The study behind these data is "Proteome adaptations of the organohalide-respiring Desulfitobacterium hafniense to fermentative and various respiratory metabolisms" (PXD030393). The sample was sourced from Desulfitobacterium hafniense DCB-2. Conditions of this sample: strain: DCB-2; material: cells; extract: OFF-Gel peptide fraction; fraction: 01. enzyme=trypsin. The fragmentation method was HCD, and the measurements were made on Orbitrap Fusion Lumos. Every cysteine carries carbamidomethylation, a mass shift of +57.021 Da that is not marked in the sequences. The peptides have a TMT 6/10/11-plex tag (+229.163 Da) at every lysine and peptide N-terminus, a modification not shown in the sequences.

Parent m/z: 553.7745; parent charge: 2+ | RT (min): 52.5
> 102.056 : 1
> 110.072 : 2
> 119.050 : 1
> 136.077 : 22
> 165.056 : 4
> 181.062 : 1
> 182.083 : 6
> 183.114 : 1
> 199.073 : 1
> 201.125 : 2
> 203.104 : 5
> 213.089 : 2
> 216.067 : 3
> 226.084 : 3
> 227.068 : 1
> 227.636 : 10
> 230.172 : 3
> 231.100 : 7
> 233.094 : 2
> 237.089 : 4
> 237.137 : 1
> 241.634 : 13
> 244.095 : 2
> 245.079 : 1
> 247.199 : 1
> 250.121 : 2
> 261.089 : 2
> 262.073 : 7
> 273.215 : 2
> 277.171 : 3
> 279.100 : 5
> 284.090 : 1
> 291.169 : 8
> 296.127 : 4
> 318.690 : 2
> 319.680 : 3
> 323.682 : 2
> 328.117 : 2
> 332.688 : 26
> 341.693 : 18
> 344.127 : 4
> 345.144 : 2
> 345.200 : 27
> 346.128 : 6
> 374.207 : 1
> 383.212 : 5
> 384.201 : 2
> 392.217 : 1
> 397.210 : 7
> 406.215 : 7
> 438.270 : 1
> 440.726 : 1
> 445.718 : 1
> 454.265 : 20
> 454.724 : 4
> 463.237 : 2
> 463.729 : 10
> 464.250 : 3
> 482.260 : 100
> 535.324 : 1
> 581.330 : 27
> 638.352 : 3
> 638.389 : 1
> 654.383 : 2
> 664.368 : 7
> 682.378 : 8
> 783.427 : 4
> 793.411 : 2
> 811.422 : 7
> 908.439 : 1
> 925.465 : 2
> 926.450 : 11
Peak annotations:
y1 +Y 182.083
y2 +N 296.127
b1 +D 345.200
b2 +H 482.260
b3 +V 581.330
b4 +T 682.378
b4++ 341.693
b5 +E 811.422
b5++ 406.215
b6 +N 925.465
b6++ 463.237
y2-NH3 279.100
b2-H2O 464.250
b4-H2O 664.368
b4-H2O++ 332.688
b5-H2O 793.411
b5-H2O++ 397.210
b6-NH3 908.439
b6-NH3++ 454.724
a2 454.265
a4 654.383
a5 783.427
VT-H2O internal 183.114
VT internal 201.125
TE-CO internal 203.104
TE-H2O internal 213.089
EN-H2O internal 226.084
TE internal 231.100
HV internal 237.137
EN internal 244.095
TEN internal 345.144
immonium E 102.056
immonium H 110.072
immonium Y 136.077
whole tag 230.172
Likeliest peptide: DHVTENY
Estimated confidence: firm
Modified residues: only the fixed ones | Calculated mass: 1105.5243 Da | Mass error: +9.2 ppm | Matched intensity: 73% | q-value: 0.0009 | Organism: Desulfitobacterium hafniense | Residues whose order the peaks leave open: none